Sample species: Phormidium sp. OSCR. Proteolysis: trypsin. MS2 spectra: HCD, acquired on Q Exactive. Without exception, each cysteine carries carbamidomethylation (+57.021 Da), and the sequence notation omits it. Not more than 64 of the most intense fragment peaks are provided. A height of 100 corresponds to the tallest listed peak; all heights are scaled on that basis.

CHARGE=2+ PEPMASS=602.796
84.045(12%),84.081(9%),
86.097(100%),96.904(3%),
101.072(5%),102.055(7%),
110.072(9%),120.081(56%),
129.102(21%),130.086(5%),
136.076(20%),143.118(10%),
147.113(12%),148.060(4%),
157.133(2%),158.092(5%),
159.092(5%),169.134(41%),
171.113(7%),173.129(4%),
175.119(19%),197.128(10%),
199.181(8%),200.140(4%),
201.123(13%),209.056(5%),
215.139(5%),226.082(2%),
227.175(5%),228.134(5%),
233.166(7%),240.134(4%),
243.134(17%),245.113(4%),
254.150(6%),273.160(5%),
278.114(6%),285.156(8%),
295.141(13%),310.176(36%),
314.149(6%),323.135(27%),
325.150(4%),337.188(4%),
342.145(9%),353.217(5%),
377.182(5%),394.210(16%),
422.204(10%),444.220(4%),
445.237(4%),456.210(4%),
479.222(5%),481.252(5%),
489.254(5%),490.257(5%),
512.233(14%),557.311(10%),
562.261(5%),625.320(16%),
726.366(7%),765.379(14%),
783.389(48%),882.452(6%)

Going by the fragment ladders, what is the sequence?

Given a precursor m/z of 602.796 and a charge of 2+, the neutral mass equals 1203.577 Da.

With water plus a proton (19.018) as the starting point, the y ladder from the C-terminus reads:
y1 147.113: +128.095 = K
y2 310.176: +163.063 = Y
y4 512.233: +202.057 = a gap, perhaps D + S
y5 625.320: +113.087 = L/I
y6 726.366: +101.046 = T
y7 783.389: +57.023 = G
y8 882.452: +99.063 = V
Step from the last y ion to MH+: 322.13 = an unresolved gap

Here is the b series, read from the N-terminus and starting from a proton (1.007):
b ion 226.082: +225.075 = an unresolved gap
b ion 323.135: +97.053 = P
b ion 422.204: +99.069 = V
b ion 479.222: +57.018 = G

What the steps support is (225.075 Da)PVGTL(202.057 Da)YK; they leave the rest open. I and L are not distinguished.

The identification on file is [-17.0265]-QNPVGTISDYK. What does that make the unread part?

[-17.0265]-QN accounts for the 225.075 gap (calc. 225.075).
SD accounts for the 202.057 gap (calc. 202.059).
Peptide mass: 1203.577 Da (calculated).

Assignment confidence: confident, 99%
Peaks accounted for:
m/z 84.045: a1
m/z 84.081: imm(K-NH3)
m/z 86.097: imm(L/I)
m/z 101.072: imm(Q)
m/z 129.102: y1-H2O
m/z 130.086: y1-NH3
m/z 136.076: imm(Y)
m/z 147.113: y1
m/z 169.134: internal-PV-CO
m/z 173.129: internal-IS-CO
m/z 197.128: internal-PV
m/z 201.123: internal-IS
m/z 209.056: b2-NH3
m/z 215.139: internal-TI
m/z 226.082: b2
m/z 254.150: internal-PVG
m/z 295.141: a3
m/z 310.176: y2
m/z 323.135: b3
m/z 394.210: a4
m/z 422.204: b4
m/z 479.222: b5
m/z 481.252: y9-H2O 2+
m/z 490.257: y9 2+
m/z 512.233: y4
m/z 562.261: b6-H2O
m/z 625.320: y5
m/z 726.366: y6
m/z 765.379: y7-H2O
m/z 783.389: y7
m/z 882.452: y8